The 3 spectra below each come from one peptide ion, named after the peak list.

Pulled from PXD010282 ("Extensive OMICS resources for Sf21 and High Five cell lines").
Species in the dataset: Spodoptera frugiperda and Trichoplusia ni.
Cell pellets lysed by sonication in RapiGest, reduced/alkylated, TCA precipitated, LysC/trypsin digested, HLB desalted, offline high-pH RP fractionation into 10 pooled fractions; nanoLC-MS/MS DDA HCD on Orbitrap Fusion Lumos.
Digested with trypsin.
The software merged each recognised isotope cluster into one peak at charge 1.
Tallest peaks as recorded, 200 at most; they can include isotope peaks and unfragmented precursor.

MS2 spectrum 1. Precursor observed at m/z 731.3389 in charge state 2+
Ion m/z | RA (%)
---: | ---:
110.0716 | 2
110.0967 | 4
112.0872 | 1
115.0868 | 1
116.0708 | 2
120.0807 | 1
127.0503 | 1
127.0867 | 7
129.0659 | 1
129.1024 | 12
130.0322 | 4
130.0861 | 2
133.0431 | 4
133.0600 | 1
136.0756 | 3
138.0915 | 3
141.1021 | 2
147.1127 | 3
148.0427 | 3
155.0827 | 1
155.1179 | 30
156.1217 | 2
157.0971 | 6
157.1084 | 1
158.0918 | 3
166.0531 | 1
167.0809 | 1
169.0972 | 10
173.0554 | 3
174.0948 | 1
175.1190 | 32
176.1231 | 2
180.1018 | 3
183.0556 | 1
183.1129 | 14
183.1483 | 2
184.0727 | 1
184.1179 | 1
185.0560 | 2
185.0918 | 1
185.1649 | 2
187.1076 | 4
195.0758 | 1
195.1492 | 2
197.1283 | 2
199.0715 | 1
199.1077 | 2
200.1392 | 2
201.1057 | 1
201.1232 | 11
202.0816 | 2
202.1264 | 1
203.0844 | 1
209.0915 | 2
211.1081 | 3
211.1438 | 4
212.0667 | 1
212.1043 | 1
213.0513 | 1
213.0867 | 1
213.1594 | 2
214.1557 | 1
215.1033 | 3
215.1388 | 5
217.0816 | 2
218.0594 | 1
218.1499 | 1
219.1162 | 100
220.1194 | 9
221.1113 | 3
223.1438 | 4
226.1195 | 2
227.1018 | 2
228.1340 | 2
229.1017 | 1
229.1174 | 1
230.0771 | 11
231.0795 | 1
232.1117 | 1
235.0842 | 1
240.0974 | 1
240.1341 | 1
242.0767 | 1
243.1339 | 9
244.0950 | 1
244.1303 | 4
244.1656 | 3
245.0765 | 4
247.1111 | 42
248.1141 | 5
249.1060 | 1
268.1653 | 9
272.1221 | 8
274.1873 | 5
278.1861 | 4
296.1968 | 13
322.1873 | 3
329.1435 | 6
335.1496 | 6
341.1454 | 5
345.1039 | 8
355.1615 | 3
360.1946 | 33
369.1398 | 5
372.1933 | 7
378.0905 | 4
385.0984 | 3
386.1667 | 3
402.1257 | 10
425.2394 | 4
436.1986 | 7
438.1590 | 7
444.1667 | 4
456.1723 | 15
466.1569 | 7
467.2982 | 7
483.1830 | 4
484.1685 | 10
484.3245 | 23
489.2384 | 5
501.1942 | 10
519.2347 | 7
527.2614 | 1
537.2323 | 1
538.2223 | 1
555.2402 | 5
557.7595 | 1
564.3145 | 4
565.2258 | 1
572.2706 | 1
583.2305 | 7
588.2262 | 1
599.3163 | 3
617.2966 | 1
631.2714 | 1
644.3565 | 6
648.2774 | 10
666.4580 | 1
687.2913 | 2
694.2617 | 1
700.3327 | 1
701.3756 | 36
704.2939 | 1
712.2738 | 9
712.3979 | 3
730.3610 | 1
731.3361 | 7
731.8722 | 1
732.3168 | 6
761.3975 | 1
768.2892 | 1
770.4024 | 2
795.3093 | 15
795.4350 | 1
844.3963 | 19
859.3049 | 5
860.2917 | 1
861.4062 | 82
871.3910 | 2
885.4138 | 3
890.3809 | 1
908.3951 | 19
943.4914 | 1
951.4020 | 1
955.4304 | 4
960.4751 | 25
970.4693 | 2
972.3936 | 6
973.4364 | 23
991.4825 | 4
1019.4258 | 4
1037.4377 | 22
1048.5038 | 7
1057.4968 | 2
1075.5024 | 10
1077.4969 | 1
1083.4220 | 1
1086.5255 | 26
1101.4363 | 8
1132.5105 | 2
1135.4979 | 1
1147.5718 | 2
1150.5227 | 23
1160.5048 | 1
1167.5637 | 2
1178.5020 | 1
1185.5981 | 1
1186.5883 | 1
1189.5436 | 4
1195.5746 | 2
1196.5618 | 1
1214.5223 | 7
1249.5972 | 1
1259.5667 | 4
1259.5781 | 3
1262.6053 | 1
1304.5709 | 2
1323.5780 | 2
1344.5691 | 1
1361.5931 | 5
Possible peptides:
1. VGDNDVC[Carbamidomethyl]GC[Carbamidomethyl]PLVR picked at isotope +1 | 99%
Backbone bonds with an ion: 11 of 12 | Order not shown by the fragments: P10-L11
Ions assigned: 112.0872 immonium R-NH3, 129.1024 a2, 133.0431 immonium C(cam), 157.0971 b2, 157.1084 y1-H2O, 158.0918 y1-NH3, 175.1190 y1, 176.1231 y1 M+1, 244.1303 a3, 272.1221 b3, 274.1873 y2, 329.1435 NDV internal, 345.1039 DND internal, 369.1398 b4-NH3, 378.0905 C[Carbamidomethyl]GC[Carbamidomethyl] internal, 386.1667 b4, 402.1257 GDND internal, 467.2982 y4-NH3, 483.1830 b5-H2O, 484.1685 b5-NH3, 484.3245 y4, 501.1942 b5, 583.2305 b6-NH3, 644.3565 y5, 701.3756 y6, 861.4062 y7, 960.4751 y8, 1057.4968 y9-H2O, 1075.5024 y9, 1189.5436 y10, 1304.5709 y11, 1344.5691 y12-NH3, 1361.5931 y12

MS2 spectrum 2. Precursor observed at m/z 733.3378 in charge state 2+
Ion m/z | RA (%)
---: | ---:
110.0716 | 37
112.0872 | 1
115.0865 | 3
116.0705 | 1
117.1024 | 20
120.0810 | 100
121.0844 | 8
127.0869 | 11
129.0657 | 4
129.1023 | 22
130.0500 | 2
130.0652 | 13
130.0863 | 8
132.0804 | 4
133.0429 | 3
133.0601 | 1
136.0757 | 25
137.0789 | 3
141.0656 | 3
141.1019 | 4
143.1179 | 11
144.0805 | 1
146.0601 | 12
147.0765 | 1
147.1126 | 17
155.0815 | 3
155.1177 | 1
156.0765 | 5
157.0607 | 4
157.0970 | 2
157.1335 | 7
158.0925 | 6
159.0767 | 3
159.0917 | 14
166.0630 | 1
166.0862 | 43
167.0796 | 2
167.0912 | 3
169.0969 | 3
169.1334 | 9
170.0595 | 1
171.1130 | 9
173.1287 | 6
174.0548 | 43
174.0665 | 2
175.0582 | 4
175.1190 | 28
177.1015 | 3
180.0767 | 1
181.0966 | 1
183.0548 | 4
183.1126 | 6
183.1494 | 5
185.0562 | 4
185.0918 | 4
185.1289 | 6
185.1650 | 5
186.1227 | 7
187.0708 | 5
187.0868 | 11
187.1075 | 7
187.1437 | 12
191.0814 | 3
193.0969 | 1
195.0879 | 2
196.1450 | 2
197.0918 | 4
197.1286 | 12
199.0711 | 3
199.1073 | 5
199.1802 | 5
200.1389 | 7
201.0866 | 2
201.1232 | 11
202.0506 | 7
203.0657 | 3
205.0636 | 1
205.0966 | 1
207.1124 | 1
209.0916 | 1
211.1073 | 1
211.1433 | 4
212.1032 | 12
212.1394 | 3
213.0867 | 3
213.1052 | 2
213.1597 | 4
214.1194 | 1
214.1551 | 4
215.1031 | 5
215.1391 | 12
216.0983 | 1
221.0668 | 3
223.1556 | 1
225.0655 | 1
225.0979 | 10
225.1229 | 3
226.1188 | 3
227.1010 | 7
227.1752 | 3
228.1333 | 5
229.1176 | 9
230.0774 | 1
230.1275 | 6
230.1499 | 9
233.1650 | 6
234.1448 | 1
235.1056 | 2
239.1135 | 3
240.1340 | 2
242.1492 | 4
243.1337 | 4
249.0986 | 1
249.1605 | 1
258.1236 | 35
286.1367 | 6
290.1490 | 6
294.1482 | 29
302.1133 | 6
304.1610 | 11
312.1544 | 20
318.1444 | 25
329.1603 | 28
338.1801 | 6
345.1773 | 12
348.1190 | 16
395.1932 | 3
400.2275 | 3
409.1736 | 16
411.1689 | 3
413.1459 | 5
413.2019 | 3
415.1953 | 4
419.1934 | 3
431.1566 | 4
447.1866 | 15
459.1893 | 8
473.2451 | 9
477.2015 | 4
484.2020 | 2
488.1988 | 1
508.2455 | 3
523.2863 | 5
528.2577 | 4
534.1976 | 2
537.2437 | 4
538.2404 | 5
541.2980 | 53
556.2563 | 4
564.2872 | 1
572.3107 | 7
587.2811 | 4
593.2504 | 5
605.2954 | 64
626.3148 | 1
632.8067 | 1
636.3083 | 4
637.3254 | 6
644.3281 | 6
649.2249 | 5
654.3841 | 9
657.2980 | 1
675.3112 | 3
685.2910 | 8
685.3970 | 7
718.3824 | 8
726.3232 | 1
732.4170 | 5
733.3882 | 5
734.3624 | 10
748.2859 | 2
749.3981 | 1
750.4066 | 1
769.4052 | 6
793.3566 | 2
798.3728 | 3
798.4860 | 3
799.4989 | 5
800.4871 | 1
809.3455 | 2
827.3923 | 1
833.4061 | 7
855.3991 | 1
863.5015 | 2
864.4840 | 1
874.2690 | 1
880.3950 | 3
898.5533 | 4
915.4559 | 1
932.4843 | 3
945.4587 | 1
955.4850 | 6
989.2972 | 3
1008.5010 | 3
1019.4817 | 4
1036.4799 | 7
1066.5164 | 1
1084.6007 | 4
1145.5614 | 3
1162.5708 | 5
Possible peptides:
1. VW[Dioxidation]EWDIPVDM[Oxidation]K | 90%
Backbone bonds with an ion: 9 of 10 | Order not shown by the fragments: V1-W2
Ions assigned: 129.1023 y1-H2O, 130.0863 y1-NH3, 147.1126 y1, 159.0917 immonium W, 230.1499 y2-CH4SO, 290.1490 a2, 294.1482 y2, 318.1444 b2, 345.1773 y3-CH4SO, 409.1736 y3, 419.1934 a3, 447.1866 b3, 508.2455 y4, 541.2980 y5-CH4SO, 587.2811 y5-H2O, 605.2954 y5, 654.3841 y6-CH4SO, 718.3824 y6, 748.2859 b5, 769.4052 y7-CH4SO, 833.4061 y7, 955.4850 y8-CH4SO, 1019.4817 y8

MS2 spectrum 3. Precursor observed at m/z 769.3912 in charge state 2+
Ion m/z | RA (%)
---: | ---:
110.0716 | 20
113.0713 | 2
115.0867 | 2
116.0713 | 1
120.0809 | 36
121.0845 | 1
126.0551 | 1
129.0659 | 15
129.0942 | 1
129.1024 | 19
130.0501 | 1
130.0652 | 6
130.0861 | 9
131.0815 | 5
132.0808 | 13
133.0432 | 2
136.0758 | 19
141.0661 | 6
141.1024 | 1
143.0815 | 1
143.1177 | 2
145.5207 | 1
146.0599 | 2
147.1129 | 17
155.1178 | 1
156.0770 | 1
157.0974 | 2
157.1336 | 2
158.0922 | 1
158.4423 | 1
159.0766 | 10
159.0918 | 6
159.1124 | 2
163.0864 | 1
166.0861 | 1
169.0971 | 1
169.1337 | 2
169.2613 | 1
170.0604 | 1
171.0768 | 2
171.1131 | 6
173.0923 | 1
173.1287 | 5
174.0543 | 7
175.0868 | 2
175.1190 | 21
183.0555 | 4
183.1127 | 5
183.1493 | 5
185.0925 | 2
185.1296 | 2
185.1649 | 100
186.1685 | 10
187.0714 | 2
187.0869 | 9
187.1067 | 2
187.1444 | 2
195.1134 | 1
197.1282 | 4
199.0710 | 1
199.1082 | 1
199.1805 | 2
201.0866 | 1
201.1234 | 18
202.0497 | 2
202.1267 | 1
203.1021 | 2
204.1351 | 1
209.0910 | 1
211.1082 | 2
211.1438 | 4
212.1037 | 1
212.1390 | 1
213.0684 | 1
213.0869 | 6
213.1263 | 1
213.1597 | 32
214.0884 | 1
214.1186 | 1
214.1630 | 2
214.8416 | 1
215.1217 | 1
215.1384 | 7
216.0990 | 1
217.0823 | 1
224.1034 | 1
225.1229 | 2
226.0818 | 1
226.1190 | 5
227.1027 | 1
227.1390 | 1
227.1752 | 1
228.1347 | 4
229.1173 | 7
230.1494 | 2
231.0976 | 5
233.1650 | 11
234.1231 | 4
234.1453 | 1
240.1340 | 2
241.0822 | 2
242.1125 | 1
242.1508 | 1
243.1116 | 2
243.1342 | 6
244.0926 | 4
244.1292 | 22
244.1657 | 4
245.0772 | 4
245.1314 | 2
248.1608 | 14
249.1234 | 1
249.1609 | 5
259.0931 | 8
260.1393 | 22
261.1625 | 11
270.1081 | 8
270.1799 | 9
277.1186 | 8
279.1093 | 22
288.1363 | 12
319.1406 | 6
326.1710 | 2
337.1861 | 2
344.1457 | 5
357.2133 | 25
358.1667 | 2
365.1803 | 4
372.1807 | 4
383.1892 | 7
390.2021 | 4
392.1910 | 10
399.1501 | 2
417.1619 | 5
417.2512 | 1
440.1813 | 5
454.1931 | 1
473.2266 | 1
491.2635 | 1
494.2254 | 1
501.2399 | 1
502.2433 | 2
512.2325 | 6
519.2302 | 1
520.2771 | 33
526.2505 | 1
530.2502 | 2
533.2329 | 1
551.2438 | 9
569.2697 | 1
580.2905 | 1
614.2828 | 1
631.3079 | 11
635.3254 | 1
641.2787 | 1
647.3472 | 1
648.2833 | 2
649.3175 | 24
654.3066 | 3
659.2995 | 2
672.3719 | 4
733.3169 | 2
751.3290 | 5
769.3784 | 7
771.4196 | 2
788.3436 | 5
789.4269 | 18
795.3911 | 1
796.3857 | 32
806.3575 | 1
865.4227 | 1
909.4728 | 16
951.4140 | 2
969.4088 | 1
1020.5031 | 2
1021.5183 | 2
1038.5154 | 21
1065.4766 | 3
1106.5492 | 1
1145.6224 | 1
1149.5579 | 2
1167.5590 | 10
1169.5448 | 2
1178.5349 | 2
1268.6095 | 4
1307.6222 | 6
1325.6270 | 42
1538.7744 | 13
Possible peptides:
1. VLGTEELFEYLD[Dehydrated]K | 90%
Backbone bonds with an ion: 11 of 12 | Order not shown by the fragments: V1-L2
Ions assigned: 120.0809 immonium F, 121.0845 immonium F M+1, 129.1024 y1-H2O, 130.0861 y1-NH3, 131.0815 GT-CO internal, 136.0758 immonium Y, 141.0661 GT-H2O internal, 143.1177 LG-CO internal, 147.1129 y1, 159.0766 GT internal, 171.1131 LG internal, 183.1127 LD[Dehydrated]-CO internal, 185.1649 a2, 186.1685 a2 M+1, 203.1021 TE-CO internal, 211.1082 LD[Dehydrated] internal, 213.0869 TE-H2O internal, 213.1597 b2, 214.0884 TE-H2O internal M+1, 214.1630 b2 M+1, 215.1384 EL-CO internal, 225.1229 EL-H2O internal, 226.1190 y2-H2O, 227.1027 y2-NH3, 231.0976 TE internal, 233.1650 LF-CO internal, 241.0822 EE-H2O internal, 243.1342 EL internal, 244.1292 y2, 245.1314 y2 M+1, 249.1234 FE-CO internal, 259.0931 EE internal, 261.1625 LF internal, 270.1799 b3, 277.1186 FE internal, 357.2133 y3, 390.2021 ELF internal, 417.1619 GTEE internal, 440.1813 FEY internal, 473.2266 TEEL internal, 520.2771 y4, 631.3079 y5-H2O, 649.3175 y5, 654.3066 y11-H2O++, 796.3857 y6, 909.4728 y7, 1020.5031 y8-H2O, 1038.5154 y8, 1167.5590 y9, 1268.6095 y10, 1307.6222 y11-H2O, 1325.6270 y11